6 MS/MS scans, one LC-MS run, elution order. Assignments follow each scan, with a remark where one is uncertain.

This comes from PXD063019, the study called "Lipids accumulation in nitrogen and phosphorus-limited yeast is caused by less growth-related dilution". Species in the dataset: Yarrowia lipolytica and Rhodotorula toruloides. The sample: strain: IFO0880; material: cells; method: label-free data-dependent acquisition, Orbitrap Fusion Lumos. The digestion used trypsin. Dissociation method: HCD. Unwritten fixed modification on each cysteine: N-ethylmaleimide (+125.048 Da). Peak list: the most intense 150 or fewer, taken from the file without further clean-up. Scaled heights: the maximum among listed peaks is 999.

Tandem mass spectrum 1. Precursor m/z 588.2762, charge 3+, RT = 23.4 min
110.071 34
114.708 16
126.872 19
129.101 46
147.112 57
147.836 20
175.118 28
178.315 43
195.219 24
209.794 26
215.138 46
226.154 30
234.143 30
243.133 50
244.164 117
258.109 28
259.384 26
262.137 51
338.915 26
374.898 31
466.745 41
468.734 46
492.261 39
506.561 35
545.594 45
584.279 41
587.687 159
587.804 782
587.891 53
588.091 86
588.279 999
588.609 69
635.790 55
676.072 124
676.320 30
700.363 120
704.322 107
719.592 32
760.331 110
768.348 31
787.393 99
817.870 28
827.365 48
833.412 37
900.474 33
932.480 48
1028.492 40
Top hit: AGVQHATRDPCEEPK
Assignment confidence: 99%
Mods: only the fixed ones
Molecular formula: C73H115N23O26S
Neutral mass: 1761.807 Da
Order not shown by the fragments: A1-G2, A6-D9, P10-E13
Interpreted peaks:
| m/z | ion |
|---|---|
| 588.279 | precursor^3+ |
| 244.164 | y2 |
| 760.331 | b13^2+ |
| 704.322 | y11^2+ |
| 588.609 | precursor^3+ isotope |
| 147.112 | y1 |
| 635.790 | y10^2+ |
| 827.365 | y6 |
| 129.101 | y1-H2O |
| 468.734 | b9^2+ |
| 110.071 | H immonium |
| 768.348 | y12^2+ |
| 226.154 | y2-H2O |
| 817.870 | y13^2+ |

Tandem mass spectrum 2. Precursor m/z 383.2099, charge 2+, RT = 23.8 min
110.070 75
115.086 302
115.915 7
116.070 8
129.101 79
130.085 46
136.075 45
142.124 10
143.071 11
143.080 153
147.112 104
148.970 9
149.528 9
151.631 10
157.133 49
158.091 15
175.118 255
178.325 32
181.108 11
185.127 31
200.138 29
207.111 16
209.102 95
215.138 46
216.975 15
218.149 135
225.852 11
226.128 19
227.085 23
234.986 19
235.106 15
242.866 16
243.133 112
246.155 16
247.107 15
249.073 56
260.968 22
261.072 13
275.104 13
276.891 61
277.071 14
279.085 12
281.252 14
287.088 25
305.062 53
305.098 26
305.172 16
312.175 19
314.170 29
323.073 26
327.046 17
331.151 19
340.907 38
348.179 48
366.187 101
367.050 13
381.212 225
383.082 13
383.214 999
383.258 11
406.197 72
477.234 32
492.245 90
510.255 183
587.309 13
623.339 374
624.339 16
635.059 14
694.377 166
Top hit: AALEYAK
Assignment confidence: 95%
Mods: none
Molecular formula: C35H56N8O11
Neutral mass: 764.405 Da
Order not shown by the fragments: none
Interpreted peaks:
| m/z | ion |
|---|---|
| 623.339 | y5 |
| 115.086 | a2 |
| 381.212 | y3 |
| 510.255 | y4 |
| 694.377 | y6 |
| 143.080 | b2 |
| 218.149 | y2 |
| 243.133 | int LE |
| 147.112 | y1 |
| 492.245 | y4-H2O |
| 129.101 | y1-H2O |
| 406.197 | int LEY |
| 157.133 | int AL-CO |
| 215.138 | int LE-CO |
| 130.085 | y1-NH3 |
| 136.075 | Y immonium |
| 477.234 | int ALEY |
| 185.127 | int AL |
| 314.170 | int ALE |
| 200.138 | y2-H2O |
| 312.175 | y5^2+ |
| 207.111 | int YA-CO |
| 624.339 | y5 isotope |
| 235.106 | int YA |

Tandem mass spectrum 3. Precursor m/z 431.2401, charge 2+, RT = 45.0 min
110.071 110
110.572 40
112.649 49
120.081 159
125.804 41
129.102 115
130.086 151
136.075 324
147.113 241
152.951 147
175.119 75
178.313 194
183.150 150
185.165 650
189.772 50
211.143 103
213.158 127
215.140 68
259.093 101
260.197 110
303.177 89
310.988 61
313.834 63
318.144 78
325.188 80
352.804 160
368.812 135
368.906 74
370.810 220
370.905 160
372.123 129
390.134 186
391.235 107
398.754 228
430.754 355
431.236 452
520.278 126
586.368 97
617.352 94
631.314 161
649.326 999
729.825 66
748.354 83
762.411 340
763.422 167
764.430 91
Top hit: VIEEMIK
Assignment confidence: 98%
Mods: none
Molecular formula: C38H68N8O12S
Neutral mass: 860.466 Da
Order not shown by the fragments: none
Interpreted peaks:
| m/z | ion |
|---|---|
| 649.326 | y5 |
| 185.165 | a2 |
| 762.411 | y6 |
| 147.113 | y1 |
| 390.134 | int EEM |
| 631.314 | y5-H2O |
| 130.086 | y1-NH3 |
| 372.123 | int EEM-H2O |
| 213.158 | b2 |
| 520.278 | y4 |
| 129.102 | y1-H2O |
| 260.197 | y2 |
| 391.235 | y3 |
| 259.093 | int EE |

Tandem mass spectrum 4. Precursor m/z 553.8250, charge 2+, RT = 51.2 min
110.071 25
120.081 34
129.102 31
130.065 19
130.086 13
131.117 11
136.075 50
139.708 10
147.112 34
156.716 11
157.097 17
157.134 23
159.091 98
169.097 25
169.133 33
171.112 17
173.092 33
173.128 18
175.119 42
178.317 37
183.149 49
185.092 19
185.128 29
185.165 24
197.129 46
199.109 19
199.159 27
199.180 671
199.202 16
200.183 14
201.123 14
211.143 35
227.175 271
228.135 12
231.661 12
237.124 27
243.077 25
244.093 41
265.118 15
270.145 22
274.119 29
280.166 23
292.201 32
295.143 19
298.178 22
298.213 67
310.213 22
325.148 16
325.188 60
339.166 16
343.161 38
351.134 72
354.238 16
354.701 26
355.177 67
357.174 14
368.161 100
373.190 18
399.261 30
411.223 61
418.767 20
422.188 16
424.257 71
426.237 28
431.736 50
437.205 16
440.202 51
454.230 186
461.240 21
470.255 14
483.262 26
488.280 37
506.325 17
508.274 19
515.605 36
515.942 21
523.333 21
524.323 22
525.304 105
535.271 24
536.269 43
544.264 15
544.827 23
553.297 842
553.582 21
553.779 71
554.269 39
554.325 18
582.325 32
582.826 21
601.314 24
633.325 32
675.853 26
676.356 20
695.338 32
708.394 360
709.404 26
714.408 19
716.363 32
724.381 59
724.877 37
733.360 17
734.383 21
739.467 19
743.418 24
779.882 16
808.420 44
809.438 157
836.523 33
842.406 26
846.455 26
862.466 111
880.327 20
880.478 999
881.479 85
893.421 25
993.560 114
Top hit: IIATPSLYTK
Assignment confidence: 90%
Mods: none
Molecular formula: C52H87N11O15
Neutral mass: 1105.635 Da
Order not shown by the fragments: P5-L7, Y8-T9
Interpreted peaks:
| m/z | ion |
|---|---|
| 880.478 | y8 |
| 199.180 | a2 |
| 708.394 | y6 |
| 227.175 | b2 |
| 809.438 | y7 |
| 993.560 | y9 |
| 862.466 | y8-H2O |
| 881.479 | y8 isotope |
| 298.213 | b3 |
| 411.223 | y3 |
| 431.736 | y8-H2O^2+ |
| 136.075 | Y immonium |
| 488.280 | y9-H2O^2+ |
| 147.112 | y1 |
| 173.092 | int AT |
| 129.102 | y1-H2O |
| 399.261 | b4 |
| 185.128 | int IA |
| 237.124 | int YT-CO |
| 354.701 | y6^2+ |
| 544.827 | precursor-H2O^2+ |
| 280.166 | int PSL-H2O |
| 157.134 | int IA-CO |
| 270.145 | int ATP |
| 298.178 | int PSL |
| 461.240 | int PSLY |
| 185.092 | int PS |
| 199.109 | int TP |
| 173.128 | int SL-CO |
| 157.097 | int PS-CO |
| 171.112 | int TP-CO |
| 265.118 | int YT |
| 201.123 | int SL |
| 357.174 | int ATPS |
| 200.183 | a2 isotope |
| 130.086 | y1-NH3 |

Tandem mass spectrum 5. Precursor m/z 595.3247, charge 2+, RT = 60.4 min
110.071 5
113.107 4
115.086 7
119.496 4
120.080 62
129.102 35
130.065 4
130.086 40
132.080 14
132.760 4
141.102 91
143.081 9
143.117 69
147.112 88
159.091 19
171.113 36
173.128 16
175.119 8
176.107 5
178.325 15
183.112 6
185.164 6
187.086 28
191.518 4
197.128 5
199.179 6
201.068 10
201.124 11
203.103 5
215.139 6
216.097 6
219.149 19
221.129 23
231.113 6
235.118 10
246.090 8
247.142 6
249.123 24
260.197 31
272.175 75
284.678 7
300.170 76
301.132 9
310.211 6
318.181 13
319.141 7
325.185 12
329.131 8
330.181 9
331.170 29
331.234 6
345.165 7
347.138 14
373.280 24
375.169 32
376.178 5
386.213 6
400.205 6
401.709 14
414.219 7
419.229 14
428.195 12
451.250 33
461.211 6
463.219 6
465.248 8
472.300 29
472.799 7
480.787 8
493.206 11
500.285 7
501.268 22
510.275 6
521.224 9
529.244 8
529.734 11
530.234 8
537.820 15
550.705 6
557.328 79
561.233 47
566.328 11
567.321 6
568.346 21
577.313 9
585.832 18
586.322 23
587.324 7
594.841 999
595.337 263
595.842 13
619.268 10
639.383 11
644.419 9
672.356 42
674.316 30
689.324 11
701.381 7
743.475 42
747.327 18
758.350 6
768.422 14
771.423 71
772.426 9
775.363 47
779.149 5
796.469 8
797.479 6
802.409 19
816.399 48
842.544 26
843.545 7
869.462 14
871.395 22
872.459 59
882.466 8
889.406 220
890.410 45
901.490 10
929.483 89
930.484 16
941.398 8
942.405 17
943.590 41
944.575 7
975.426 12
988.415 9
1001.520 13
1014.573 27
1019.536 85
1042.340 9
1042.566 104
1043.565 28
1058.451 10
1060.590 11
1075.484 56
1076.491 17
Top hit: AVFTVDPELAK
Assignment confidence: 95%
Mods: none
Molecular formula: C55H88N12O17
Neutral mass: 1188.635 Da
Order not shown by the fragments: A1-V2, P7-E8, L9-A10
Interpreted peaks:
| m/z | ion |
|---|---|
| 147.112 | y1 |
| 1019.536 | y9 |
| 557.328 | y5 |
| 300.170 | b3-H2O |
| 771.423 | y7 |
| 143.117 | a2 |
| 120.080 | F immonium |
| 672.356 | y6 |
| 130.086 | y1-NH3 |
| 171.113 | b2 |
| 129.102 | y1-H2O |
| 586.322 | precursor-H2O^2+ |
| 501.268 | y9-H2O^2+ |
| 419.229 | b4 |
| 1001.520 | y9-H2O |
| 318.181 | b3 |
| 201.124 | y2-NH3 |
| 772.426 | y7 isotope |
| 500.285 | b5-H2O |
| 331.234 | y3 |
| 463.219 | int FTVD |
| 386.213 | y7^2+ |
| 510.275 | y9^2+ |

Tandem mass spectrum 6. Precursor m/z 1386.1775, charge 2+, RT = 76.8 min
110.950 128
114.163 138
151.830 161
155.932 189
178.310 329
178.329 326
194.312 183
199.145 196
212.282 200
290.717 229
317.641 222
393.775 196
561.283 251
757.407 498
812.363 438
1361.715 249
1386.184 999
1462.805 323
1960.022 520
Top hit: GGAAGGGQAGQPNGASATISLGSFPVGMPTR
Assignment confidence: 60%
Alternatives: another sequence or form, 40%
Neutral mass: 2770.340 Da
Interpreted peaks:
| m/z | ion |
|---|---|
| 1386.184 | precursor^2+ |
| 1960.022 | y20 |
| 757.407 | y7 |
| 812.363 | b11 |
| 1462.805 | y14 |
| 561.283 | y5 |
| 1361.715 | y13 |